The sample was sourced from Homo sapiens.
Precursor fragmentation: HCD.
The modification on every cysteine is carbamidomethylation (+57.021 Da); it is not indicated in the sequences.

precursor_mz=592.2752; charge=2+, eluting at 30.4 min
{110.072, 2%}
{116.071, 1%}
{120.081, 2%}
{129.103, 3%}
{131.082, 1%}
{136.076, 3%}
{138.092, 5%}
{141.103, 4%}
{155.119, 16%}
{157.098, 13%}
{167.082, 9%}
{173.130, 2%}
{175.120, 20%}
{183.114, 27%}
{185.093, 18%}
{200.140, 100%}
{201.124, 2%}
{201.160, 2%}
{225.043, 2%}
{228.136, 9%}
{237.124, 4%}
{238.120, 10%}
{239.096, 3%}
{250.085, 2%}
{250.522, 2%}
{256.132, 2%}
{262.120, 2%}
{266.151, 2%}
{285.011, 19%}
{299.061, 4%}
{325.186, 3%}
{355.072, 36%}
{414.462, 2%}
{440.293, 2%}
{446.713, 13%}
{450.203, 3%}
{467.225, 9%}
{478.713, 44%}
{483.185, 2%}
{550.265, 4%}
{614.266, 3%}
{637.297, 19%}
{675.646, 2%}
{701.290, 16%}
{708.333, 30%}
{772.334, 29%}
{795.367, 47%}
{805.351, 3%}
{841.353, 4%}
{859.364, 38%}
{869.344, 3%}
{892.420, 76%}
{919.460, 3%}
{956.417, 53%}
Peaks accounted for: 175.120 y1, 467.225 y3, 614.266 y4, 701.290 y5, 772.334 y6, 859.364 y7, 956.417 y8, 478.713 y8++, 228.136 b2, 325.186 b3, 450.203 y3-NH3, 550.265 y4-CH4SO, 637.297 y5-CH4SO, 708.333 y6-CH4SO, 795.367 y7-CH4SO, 841.353 y7-H2O, 892.420 y8-CH4SO, 446.713 y8-CH4SO++, 200.140 a2, 157.098 int. PS-CO, 167.082 int. PS-H2O, 185.093 int. PS, 238.120 int. PSA-H2O, 256.132 int. PSA, 136.076 imm Y
Rank 1: NLPSASM(ox)YER
Match confidence: 99%
Mods: oxidation on M7 | Chemical formula: C49H78N14O18S | Monoisotopic mass: 1182.5339 Da | Intensity explained: 78% | Bonds covered: 7 of 9 | From protein: Peptidylprolyl isomerase domain and WD repeat-containing protein 1 (PPWD1, Q96BP3) | Order taken from the database: N1-L2, Y8-E9